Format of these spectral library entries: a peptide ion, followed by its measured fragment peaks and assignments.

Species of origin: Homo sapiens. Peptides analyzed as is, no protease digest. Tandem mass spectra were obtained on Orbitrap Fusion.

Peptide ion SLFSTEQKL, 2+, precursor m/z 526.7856
84.08 3 K-17 immonium
86.10 11 L/I immonium
87.06 2
120.08 17 F immonium
129.10 9
132.10 2 y1
173.13 47 a2
201.12 19 b2
207.11 2 FS-28 internal
235.11 2 FS internal
239.15 4
240.10 2 EQ-18 internal
240.13 5
257.16 2 QK internal
258.11 1 EQ internal
260.20 6 y2
300.12 2
303.17 2
318.15 2
348.19 5 b3
370.25 2 y3-18
371.23 3 y3-17
388.26 3 y3
446.19 2 STEQ internal
517.30 2 y4
593.26 3
618.35 8 y5
705.38 26 y6
721.35 2
793.37 3 b7
816.43 3
826.40 2
834.44 4 y7-18
835.43 3 y7-17
852.45 78 y7
921.47 10 b8
1006.56 1
1016.54 4
1034.55 10
1052.56 100 prec
Conf.: firm, 99%

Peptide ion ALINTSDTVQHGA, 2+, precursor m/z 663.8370
110.07 2 H immonium
157.13 4 a2
166.05 1
173.48 2
185.13 3 b2
228.13 1
284.13 3 y3
298.21 1 b3
412.19 1 y4
522.99 2
727.34 2 y7
756.27 1
814.37 4 y8
883.40 1
885.31 1
915.42 5 y9
1012.44 2 y10-17
1029.46 12 y10
1124.54 2 y11-18
1142.54 6 y11
1308.64 9
1326.43 7
1326.67 100 prec
Conf.: firm, 99%